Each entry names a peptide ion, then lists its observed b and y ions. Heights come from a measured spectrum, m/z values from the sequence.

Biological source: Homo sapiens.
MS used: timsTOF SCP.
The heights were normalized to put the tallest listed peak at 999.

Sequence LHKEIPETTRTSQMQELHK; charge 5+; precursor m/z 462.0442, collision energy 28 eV
251.150	999	b2
284.172	70	y2
393.202	632	y6(2+)
397.256	601	y3
508.288	523	b4
526.298	468	y4
621.372	414	b5
654.357	172	y5
730.370	780	y12(2+)
761.405	453	b13(2+)
794.891	336	y13(2+)

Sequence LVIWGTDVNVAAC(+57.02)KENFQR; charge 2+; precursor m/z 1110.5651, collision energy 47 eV
213.160	592	b2
303.178	999	y2
450.246	839	y3
512.323	432	b4
564.289	481	y4
569.345	715	b5
693.331	493	y5
785.419	826	b7
821.426	592	y6
981.457	148	y7
1052.494	271	y8
1336.643	234	y11

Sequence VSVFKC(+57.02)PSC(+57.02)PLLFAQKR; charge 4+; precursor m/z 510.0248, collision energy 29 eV
187.108	93	b2
433.245	433	b4
486.803	876	y8(2+)
502.310	886	y4
561.340	556	b5
610.334	999	y10(2+)
638.315	690	b11(2+)
649.378	206	y5
762.462	484	y6
972.599	93	y8

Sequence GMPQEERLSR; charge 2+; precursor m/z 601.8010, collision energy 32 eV
286.122	602	b3
375.235	397	y3
414.181	653	b4
531.336	397	y4
660.379	243	y5
672.266	858	b6
789.421	999	y6
828.367	807	b7
917.480	295	y7
1014.533	371	y8
1028.483	461	b9

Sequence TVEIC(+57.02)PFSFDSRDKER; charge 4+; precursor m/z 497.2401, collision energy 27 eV
330.166	236	b3
395.712	692	y6(2+)
432.257	719	y3
443.250	368	b4
453.225	505	y7(2+)
526.760	906	y8(2+)
547.283	313	y4
570.276	999	y9(2+)
603.281	599	b5
643.810	362	y10(2+)
692.336	664	y11(2+)
703.385	362	y5
772.352	648	y12(2+)
790.417	209	y6
893.415	307	y14(2+)
905.444	384	y7

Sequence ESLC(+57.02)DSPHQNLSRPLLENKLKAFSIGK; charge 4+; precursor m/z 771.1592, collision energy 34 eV
217.082	817	b2
330.166	608	b3
432.271	487	y8(2+)
490.197	504	b4
496.319	860	y9(2+)
551.319	313	y5
553.340	365	y10(2+)
605.224	400	b5
617.861	191	y11(2+)
622.356	773	y6
692.256	408	b6
750.451	513	y7
762.847	278	b13(2+)
779.472	999	y14(2+)
857.522	513	y15(2+)
863.535	330	y8
1230.637	87	b21(2+)

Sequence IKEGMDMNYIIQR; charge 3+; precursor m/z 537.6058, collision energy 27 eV
303.178	709	y2
371.229	72	b3
416.262	999	y3
529.346	847	y4
559.291	485	b5
674.318	789	b6
685.316	174	y11(2+)
692.409	680	y5
749.363	369	y12(2+)
805.358	297	b7
806.452	391	y6
919.401	405	b8
1082.464	195	b9
1240.581	217	y10

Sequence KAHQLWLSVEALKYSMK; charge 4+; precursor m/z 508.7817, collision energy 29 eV
365.185	765	y3
420.736	656	y7(2+)
439.256	578	b7(2+)
465.257	921	b4
528.249	671	y4
532.306	859	b9(2+)
578.341	999	b5
656.344	343	y5
764.420	796	b6
769.428	562	y6
840.465	734	y7
969.507	999	y8
1155.608	749	y10

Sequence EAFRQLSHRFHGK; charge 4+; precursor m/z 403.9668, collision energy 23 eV
322.685	763	y5(2+)
341.193	754	y3
391.214	877	y6(2+)
434.730	754	y7(2+)
488.262	848	y4
491.272	999	y8(2+)
504.257	613	b4
563.299	603	b9(2+)
632.315	726	b5
644.363	584	y5
781.422	377	y6
981.538	368	y8

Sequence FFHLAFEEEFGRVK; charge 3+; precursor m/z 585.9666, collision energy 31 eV
246.181	173	y2
295.144	262	b2
303.690	383	y5(2+)
368.211	540	y6(2+)
382.200	161	b6(2+)
402.282	286	y3
432.203	999	b3
432.732	302	y7(2+)
446.721	242	b7(2+)
459.304	628	y4
497.254	423	y8(2+)
511.243	189	b8(2+)
545.287	262	b4
570.788	274	y9(2+)
575.764	177	b9(2+)
606.306	189	y10(2+)
606.372	741	y5
616.324	370	b5
649.298	40	b10(2+)
662.848	254	y11(2+)
731.378	109	y12(2+)
735.415	342	y6
763.393	250	b6
864.457	350	y7
892.435	258	b7
993.500	375	y8
1021.478	242	b8
1140.568	197	y9
1150.520	238	b9
1211.605	121	y10

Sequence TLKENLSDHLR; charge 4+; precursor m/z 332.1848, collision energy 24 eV
213.135	999	y3(2+)
288.203	119	y2
425.262	402	y3
427.728	502	y7(2+)
540.289	496	y4
586.320	358	b5
627.321	270	y5
740.405	232	y6

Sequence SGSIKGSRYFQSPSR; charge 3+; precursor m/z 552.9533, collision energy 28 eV
232.093	299	b3
237.140	279	b5(2+)
359.204	269	y3
387.217	426	b8(2+)
446.236	387	y4
473.272	358	b5
564.283	250	y9(2+)
574.294	240	y5
592.794	999	y10(2+)
606.312	255	b11(2+)
649.828	348	b12(2+)
656.841	774	y11(2+)
713.383	485	y12(2+)
721.363	485	y6
756.900	338	y13(2+)
785.410	367	y14(2+)
884.426	118	y7
936.490	250	b9